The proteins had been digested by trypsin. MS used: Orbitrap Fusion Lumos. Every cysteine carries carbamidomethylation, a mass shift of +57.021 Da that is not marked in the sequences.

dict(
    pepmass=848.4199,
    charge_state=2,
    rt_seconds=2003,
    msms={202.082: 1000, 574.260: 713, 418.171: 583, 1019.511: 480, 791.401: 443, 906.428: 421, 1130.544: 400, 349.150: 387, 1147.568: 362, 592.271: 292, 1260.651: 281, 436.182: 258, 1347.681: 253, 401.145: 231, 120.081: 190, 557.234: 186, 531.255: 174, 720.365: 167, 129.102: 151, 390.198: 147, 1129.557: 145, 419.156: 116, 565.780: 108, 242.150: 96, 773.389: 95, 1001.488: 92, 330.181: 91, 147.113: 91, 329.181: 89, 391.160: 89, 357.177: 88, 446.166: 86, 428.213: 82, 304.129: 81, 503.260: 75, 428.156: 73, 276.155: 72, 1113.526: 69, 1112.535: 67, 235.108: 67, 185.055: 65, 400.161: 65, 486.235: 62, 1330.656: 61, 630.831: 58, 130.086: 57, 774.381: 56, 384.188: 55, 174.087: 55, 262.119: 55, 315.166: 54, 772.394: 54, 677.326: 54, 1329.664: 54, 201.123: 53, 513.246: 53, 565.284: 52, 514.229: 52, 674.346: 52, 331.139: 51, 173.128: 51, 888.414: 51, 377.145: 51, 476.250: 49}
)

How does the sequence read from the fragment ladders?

Given a precursor m/z of 848.4199 and a charge of 2+, the neutral mass equals 1694.825 Da.

y series, read from the C-terminus, beginning at water plus a proton (19.018):
y1 147.113: +128.095 = K
y2 276.155: +129.042 = E
y3 390.198: +114.043 = N
y? 592.271: +202.073 = a mass that would fit A + M, or D + S
y? 720.365: +128.094 = K
y? 791.401: +71.036 = A
y? 906.428: +115.027 = D
y? 1019.511: +113.083 = L/I
y? 1147.568: +128.057 = Q
y? 1260.651: +113.083 = L/I
y? 1347.681: +87.030 = S
Gap between the last y ion and the whole peptide (MH+): 348.15 = residues left unassigned

Reading from the N-terminal end, the b series starts at a proton (1.007):
b2 202.082: +201.075 = a mass that would fit N + S
b3 349.150: +147.068 = F
b4 436.182: +87.032 = S
b6 677.326: +241.144 = a mass that would fit L/I + Q

Combined: {201.075}FSLQLDAK{202.073}NEK. These steps give only the mass of each gap. Read L as L or I.

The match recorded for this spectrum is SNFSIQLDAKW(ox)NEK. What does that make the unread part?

- SN: calculated 201.075, observed 201.075
- W(ox): calculated 202.074, observed 202.073
Its calculated mass is 1694.826 Da, and the precursor gives 1694.825.

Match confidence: very likely
Assignments: F immonium (120.08) | y1-H2O (129.10) | y1-NH3 (130.09) | y1 (147.11) | internal-SI-CO (173.13) | a2 (174.09) | b2-NH3 (185.06) | internal-SI (201.12) | b2 (202.08) | internal-FS (235.11) | internal-IQ (242.15) | internal-NF (262.12) | y2 (276.16) | internal-DAK (315.17) | internal-SIQ (329.18) | b3-H2O (331.14) | b3 (349.15) | internal-QLD (357.18) | y3 (390.20) | b4-H2O (418.17) | b4-NH3 (419.16) | internal-W(ox)NE-H2O (428.16) | internal-QLDA (428.21) | b4 (436.18) | internal-W(ox)NE (446.17) | internal-FSIQ (476.25) | b5-H2O (531.26) | y9-H2O^2+ (565.28) | y9-NH3^2+ (565.78) | y4-H2O (574.26) | y4 (592.27) | y10^2+ (630.83) | y11^2+ (674.35) | b6 (677.33) | y5 (720.37) | b7-H2O (772.39) | y6-NH3 (774.38) | y6 (791.40) | b8-NH3 (888.41) | y7 (906.43) | y8 (1019.51) | y9-H2O (1129.56) | y9-NH3 (1130.54) | y9 (1147.57) | y10 (1260.65) | y11-H2O (1329.66) | y11-NH3 (1330.66) | y11 (1347.68)